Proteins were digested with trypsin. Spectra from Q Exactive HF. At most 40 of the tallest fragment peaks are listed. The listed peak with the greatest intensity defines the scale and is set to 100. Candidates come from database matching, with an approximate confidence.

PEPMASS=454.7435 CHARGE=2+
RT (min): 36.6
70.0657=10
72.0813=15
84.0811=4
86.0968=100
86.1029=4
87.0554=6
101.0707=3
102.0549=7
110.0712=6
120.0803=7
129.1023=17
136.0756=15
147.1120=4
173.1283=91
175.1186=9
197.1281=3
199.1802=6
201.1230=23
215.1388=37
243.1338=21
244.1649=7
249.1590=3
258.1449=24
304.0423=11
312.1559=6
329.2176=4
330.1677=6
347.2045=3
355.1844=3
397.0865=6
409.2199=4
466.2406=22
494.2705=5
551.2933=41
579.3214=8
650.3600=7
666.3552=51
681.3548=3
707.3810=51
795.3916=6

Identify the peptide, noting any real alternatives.
1. LESLGFSR: almost certain, 99%

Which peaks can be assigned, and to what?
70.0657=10 ?
72.0813=15 ?
84.0811=4 ?
86.0968=100 L/I immonium
86.1029=4 ?
87.0554=6 ?
101.0707=3 ?
102.0549=7 E immonium
110.0712=6 ?
120.0803=7 F immonium
129.1023=17 ?
136.0756=15 ?
147.1120=4 ?
173.1283=91 ?
175.1186=9 y1
197.1281=3 ?
199.1802=6 ?
201.1230=23 ?
215.1388=37 a2
243.1338=21 b2
244.1649=7 ?
249.1590=3 ?
258.1449=24 ?
304.0423=11 ?
312.1559=6 b3-H2O
329.2176=4 ?
330.1677=6 b3
347.2045=3 ?
355.1844=3 ?
397.0865=6 ?
409.2199=4 y3
466.2406=22 y4
494.2705=5 ?
551.2933=41 ?
579.3214=8 y5
650.3600=7 ?
666.3552=51 y6
681.3548=3 ?
707.3810=51 ?
795.3916=6 y7
Another precursor seems to contribute: SLGVGFATR/2 at m/z 454.25, with b2 201.1230, b3 258.1449, y3 347.2045, y4 494.2705, y5 551.2933, y6 650.3600, y7 707.3810